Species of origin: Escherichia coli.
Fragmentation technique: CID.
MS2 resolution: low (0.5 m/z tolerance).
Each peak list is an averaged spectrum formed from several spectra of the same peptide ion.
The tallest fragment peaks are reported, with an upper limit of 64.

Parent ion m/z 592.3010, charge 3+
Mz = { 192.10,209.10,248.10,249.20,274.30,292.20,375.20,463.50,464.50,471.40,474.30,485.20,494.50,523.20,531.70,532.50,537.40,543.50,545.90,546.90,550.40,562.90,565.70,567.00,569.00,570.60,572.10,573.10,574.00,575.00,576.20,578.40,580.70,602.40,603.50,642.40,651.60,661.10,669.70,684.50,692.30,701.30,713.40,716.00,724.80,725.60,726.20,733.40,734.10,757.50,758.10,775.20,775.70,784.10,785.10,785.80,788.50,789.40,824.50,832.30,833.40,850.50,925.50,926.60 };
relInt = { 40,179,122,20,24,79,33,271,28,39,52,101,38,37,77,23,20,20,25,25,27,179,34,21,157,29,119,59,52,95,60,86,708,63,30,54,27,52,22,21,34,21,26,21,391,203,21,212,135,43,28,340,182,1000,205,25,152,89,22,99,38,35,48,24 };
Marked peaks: 209.10 [b2], 292.20 [b3-H2O], 375.20 [y3], 463.50 [y7++], 474.30 [y4], 485.20 [b8-H2O++], 569.00 [y13+++], 578.40 [b9-H2O++], 602.40 [y5], 603.50 [y5 13C], 713.40 [b6], 733.40 [y11++], 757.50 [b12++], 775.20 [y12-H2O++], 784.10 [y12++], 788.50 [y6], 789.40 [y6 13C], 850.50 [b7], 925.50 [y7], 926.60 [y7 13C]
Assignment: AHTQQFHHWQVLSR, probability 0.99
Molecular formula: C80H115N27O20
Intensity explained: 46%
Bonds covered: 10 of 13
Protein's organism: Escherichia coli
Order not fixed by the main ion series: Q4-F6, S13-R14